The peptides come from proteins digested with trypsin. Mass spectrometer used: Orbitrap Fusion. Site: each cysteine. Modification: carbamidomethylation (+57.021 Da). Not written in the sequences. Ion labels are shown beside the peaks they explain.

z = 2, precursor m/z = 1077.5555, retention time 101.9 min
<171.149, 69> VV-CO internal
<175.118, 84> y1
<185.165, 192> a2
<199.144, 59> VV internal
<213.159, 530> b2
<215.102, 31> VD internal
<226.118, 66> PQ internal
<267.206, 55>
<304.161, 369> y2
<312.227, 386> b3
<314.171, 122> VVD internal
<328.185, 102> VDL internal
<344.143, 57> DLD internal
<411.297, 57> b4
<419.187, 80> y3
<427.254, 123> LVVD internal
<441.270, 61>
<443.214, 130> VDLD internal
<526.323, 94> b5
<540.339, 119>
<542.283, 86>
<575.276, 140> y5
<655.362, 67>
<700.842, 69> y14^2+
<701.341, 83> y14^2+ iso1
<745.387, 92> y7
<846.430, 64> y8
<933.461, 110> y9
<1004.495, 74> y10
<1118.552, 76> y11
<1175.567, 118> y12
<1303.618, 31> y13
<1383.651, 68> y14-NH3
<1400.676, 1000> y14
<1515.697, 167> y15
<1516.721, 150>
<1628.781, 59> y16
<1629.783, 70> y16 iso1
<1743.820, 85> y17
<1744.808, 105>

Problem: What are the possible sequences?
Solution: VLVVDLDPQGNASTGLGVDER (secure)

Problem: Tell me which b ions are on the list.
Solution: b2, b3, b4 and b5.